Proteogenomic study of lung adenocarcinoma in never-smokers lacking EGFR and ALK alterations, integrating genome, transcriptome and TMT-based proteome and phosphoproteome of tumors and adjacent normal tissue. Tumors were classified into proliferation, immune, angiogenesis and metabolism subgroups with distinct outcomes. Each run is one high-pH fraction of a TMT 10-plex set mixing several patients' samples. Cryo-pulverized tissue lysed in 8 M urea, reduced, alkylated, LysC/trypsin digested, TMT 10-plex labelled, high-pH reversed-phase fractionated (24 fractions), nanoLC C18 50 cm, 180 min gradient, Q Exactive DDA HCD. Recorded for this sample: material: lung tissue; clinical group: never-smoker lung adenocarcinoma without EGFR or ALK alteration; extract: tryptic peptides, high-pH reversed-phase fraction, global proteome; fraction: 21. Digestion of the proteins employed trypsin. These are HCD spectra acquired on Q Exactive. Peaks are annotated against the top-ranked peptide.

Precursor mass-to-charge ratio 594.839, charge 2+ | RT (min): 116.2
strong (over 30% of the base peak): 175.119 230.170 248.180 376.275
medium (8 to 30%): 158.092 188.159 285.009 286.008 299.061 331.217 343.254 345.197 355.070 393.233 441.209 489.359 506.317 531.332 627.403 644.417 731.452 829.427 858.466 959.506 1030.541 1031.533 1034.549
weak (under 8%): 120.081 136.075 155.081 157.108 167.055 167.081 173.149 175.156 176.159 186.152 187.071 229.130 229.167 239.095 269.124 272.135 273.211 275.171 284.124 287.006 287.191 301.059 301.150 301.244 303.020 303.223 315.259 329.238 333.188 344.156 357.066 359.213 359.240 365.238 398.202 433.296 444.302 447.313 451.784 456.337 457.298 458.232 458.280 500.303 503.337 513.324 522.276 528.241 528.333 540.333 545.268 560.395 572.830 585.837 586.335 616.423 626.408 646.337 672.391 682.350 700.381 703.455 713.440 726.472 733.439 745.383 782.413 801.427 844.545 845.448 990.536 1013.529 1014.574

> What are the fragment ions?
175.119 (y1+ +R) | 458.232 (y4+ +PGE) | 545.268 (y5+ +S) | 745.383 (y7+ +SL) | 858.466 (y8+ +L) | 331.217 (b1+ +(tmt)-T) | 444.302 (b2+ +L) | 531.332 (b3+ +S) | 644.417 (b4+ +L) | 731.452 (b5+ +S) | 1014.574 (b8+ +PGE) | 157.108 (y1-H2O+) | 158.092 (y1-NH3+) | 344.156 (y3-NH3+) | 441.209 (y4-NH3+) | 528.241 (y5-NH3+) | 513.324 (b3-H2O+) | 626.408 (b4-H2O+) | 713.440 (b5-H2O+) | 303.223 (a1+) | 503.337 (a3+) | 616.423 (a4+) | 703.455 (a5+) | 585.837 (prec-H2O++) | 586.335 (prec-NH3++) | 284.124 (PGE internal) | 230.170 (tag ion)

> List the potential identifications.
(tmt)-TLSLSPGER (prob. 0.99)

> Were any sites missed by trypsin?
There are none.

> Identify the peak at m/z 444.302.
The identity of the m/z 444.302 peak is b2+: the first 2 residues (TL), charge 1+.